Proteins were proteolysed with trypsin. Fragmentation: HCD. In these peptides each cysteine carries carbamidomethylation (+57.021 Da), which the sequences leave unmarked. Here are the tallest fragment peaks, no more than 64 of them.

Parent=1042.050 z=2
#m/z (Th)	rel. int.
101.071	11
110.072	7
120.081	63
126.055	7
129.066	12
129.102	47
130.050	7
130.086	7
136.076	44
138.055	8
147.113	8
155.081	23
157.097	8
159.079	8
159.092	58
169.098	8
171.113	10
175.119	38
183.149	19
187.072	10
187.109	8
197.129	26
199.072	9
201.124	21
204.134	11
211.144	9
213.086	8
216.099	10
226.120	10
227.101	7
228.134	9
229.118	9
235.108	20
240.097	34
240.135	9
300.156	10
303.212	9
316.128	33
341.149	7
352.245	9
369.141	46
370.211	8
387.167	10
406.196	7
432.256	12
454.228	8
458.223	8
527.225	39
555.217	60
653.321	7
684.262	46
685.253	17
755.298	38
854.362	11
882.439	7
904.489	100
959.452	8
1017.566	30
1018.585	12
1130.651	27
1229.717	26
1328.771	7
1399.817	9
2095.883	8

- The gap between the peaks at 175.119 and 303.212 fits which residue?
  The gap is 128.093, which matches lysine (K), residue mass 128.095.

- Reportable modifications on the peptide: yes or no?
  Yes. Present: cyclisation to pyroglutamate on the N-terminus.

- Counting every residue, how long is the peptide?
  A total of 17 residues.

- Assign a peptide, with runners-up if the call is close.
  (-17.03)-QQEWEAVVLIPFIDEKR, secure, 99%

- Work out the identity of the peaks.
  101.071 imm(Q) | 120.081 imm(F) | 159.092 imm(W) | 171.113 internal-AV | 175.119 y1 | 183.149 internal-IP-CO | 201.124 internal-ID-CO | 211.144 internal-IP | 229.118 internal-ID | 240.097 b2 | 300.156 internal-EAV | 303.212 y2 | 316.128 internal-EW | 341.149 a3 | 369.141 b3 | 387.167 internal-WEA | 432.256 y3 | 527.225 a4 | 555.217 b4 | 684.262 b5 | 755.298 b6 | 854.362 b7 | 904.489 y7 | 1017.566 y8 | 1130.651 y9 | 1229.717 y10 | 1328.771 y11 | 1399.817 y12

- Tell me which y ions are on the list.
  y1, y2, y3, y7, y8, y9, y10, y11 and y12.

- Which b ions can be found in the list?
  b2, b3, b4, b5, b6 and b7.